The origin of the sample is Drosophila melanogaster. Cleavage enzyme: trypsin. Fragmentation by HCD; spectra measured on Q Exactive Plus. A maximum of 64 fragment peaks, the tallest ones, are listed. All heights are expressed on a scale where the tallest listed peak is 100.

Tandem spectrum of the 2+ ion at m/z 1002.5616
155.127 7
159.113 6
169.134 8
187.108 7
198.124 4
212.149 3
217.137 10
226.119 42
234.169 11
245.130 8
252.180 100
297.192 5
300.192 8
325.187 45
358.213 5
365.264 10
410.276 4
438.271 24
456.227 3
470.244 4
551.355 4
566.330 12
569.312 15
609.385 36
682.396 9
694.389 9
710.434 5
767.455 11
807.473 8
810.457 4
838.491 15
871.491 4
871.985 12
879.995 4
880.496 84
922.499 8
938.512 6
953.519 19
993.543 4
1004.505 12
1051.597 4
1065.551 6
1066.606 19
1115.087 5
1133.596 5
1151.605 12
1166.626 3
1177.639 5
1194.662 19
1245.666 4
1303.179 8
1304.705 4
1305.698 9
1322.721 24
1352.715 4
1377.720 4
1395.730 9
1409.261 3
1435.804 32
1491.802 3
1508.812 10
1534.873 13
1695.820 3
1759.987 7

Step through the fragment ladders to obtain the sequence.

Neutral mass 2003.109 Da (precursor m/z 1002.5616, 2+).

For the y series, read from the C-terminus and start from water plus a proton (19.018):
y1 155.127: +136.109 = K(+8.01)
y2 252.180: +97.053 = P
y3 365.264: +113.084 = L/I
y5 609.385: +244.121 = a gap that may be F + P, or L/I + M (this step gives no order)
y6 710.434: +101.049 = T
y7 767.455: +57.021 = G
y8 838.491: +71.036 = A
y9 953.519: +115.028 = D
y10 1066.606: +113.087 = L/I
y11 1194.662: +128.056 = Q
y12 1322.721: +128.059 = Q
y13 1435.804: +113.083 = L/I
y14 1534.873: +99.069 = V
y16 1759.987: +225.114 = a gap that may be P + Q (this step gives no order)
Going from the last y ion to the whole peptide (MH+): 244.13 = a gap that may be F + P, or L/I + M (this step gives no order)

Starting from a proton (1.007), the b series reads from the N-terminus:
b2 245.130: +244.123 = a gap that may be F + P, or L/I + M (this step gives no order)
b4 470.244: +225.114 = a gap that may be P + Q (this step gives no order)
b5 569.312: +99.068 = V
b6 682.396: +113.084 = L/I
b7 810.457: +128.061 = Q
b8 938.512: +128.055 = Q
b9 1051.597: +113.085 = L/I
b10 1166.626: +115.029 = D
b? 1395.730: +229.104 = a gap that may be Q + T (this step gives no order)

What the steps support is {244.123}{225.114}VLQQLDAGT{244.121}LPK(+8.01); they leave the rest open. Each L may be isoleucine.

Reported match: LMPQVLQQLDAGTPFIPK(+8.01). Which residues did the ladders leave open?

244.123: LM, 244.125 by calculation
225.114: PQ, 225.111 by calculation
244.121: PF, 244.121 by calculation
Calculated mass 2003.101 Da; observed 2003.109 Da.

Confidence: 0.99
Identified fragments:
155.127 y1
252.180 y2
365.264 y3
609.385 y5
710.434 y6
767.455 y7
838.491 y8
953.519 y9
1066.606 y10
1194.662 y11
1322.721 y12
1435.804 y13
1534.873 y14
1759.987 y16
880.496 y16++
245.130 b2
470.244 b4
569.312 b5
682.396 b6
810.457 b7
938.512 b8
1051.597 b9
1166.626 b10
1395.730 b13
234.169 y2-H2O
1177.639 y11-NH3
1304.705 y12-H2O
1305.698 y12-NH3
871.491 y16-H2O++
871.985 y16-NH3++
1377.720 b13-H2O
217.137 a2
198.124 PQ-CO internal
226.119 PQ internal
325.187 PQV internal
358.213 PFI internal
438.271 PQVL internal
456.227 MPQV internal
566.330 PQVLQ internal
694.389 PQVLQQ internal